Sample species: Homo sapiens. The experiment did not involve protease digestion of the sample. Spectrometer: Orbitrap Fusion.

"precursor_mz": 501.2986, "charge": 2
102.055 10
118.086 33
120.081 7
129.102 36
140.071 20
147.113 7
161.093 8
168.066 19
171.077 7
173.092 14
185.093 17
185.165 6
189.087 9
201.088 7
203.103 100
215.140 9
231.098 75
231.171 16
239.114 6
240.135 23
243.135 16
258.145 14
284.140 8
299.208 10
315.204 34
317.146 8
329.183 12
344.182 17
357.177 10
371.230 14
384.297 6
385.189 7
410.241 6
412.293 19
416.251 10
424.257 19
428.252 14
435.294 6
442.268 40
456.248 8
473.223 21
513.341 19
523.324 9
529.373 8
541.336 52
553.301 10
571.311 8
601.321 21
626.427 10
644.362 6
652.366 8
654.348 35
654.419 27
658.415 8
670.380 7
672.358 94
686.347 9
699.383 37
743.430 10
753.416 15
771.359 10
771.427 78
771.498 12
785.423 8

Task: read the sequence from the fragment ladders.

The precursor at m/z 501.2986 with charge 2+ has a neutral mass of 1000.583 Da.

For the y series, read from the C-terminus and start from water plus a proton (19.018):
y1 118.086: +99.068 = V
y2 231.171: +113.085 = L/I
y? 529.373: +298.202 = a gap of unknown composition
y? 658.415: +129.042 = E
y? 771.498: +113.083 = L/I
What is left from the last y ion to MH+: 230.09 = maybe E + T, or M + V; order not shown

b series (read from the N-terminus; start 1.007, a proton):
b2 231.098: +230.091 = maybe E + T, or M + V; order not shown
b3 344.182: +113.084 = L/I
b4 473.223: +129.041 = E
b5 601.321: +128.098 = K
b6 672.358: +71.037 = A
b7 771.427: +99.069 = V
Taking water and the last b ion from MH+ leaves 212.15 = maybe L/I + V; order not shown

So far the sequence reads <gap 230.091>LEKAVLV, with masses in place of the unread parts. Any L could be I.

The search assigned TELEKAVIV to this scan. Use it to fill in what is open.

230.091: TE, 230.090 by calculation
Calculated mass 1000.580 Da; observed 1000.583 Da.

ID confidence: high, 99%
Assignments: {"102.055": "Imm-E", "118.086": "y1", "203.103": "a2", "215.140": "internal EL-28", "231.098": "b2", "231.171": "y2", "240.135": "internal EK-18", "243.135": "internal EL", "258.145": "internal EK", "299.208": "internal KAV", "329.183": "internal EKA", "344.182": "b3", "371.230": "internal LEK", "412.293": "internal KAVI", "428.252": "internal EKAV", "442.268": "internal LEKA", "473.223": "b4", "529.373": "y5", "601.321": "b5", "644.362": "a6", "654.348": "b6-18", "658.415": "y6", "672.358": "b6", "743.430": "a7", "753.416": "b7-18", "771.427": "b7", "771.498": "y7"}